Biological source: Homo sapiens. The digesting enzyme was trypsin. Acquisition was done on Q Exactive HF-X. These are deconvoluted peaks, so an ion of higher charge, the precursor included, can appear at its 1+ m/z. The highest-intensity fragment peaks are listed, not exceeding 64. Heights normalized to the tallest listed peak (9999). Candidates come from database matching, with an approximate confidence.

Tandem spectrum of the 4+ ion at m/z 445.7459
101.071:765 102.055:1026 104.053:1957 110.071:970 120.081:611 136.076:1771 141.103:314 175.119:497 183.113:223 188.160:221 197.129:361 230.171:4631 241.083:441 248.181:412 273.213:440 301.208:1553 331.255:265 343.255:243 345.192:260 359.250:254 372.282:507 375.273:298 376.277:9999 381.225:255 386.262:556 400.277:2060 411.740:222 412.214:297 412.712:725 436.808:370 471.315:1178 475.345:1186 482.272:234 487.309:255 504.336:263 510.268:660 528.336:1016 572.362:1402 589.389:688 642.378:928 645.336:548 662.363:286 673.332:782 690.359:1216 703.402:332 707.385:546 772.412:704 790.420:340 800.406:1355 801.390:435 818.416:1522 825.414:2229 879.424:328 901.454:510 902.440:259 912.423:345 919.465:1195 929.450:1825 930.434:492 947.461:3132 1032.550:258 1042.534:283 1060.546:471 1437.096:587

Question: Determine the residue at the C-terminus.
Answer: Lysine, symbol K.

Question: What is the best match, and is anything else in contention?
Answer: QLREYQELMNVK(+229.16) (99%)

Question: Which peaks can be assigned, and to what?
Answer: a1 (101.07) | imm. E (102.06) | imm. M (104.05) | imm. Y (136.08) | intact tag (230.17) | y1-NH3 (359.25) | y1 (376.28) | b3-NH3 (381.23) | y2 (475.35) | b4-NH3 (510.27) | y3-NH3 (572.36) | y3 (589.39) | a5 (662.36) | b5-NH3 (673.33) | b5 (690.36) | y4-NH3 (703.40) | a6 (790.42) | b6-H2O (800.41) | b6-NH3 (801.39) | b6 (818.42) | a7 (919.47) | b7-H2O (929.45) | b7-NH3 (930.43) | b7 (947.46) | a8 (1032.55) | b8-H2O (1042.53) | b8 (1060.55)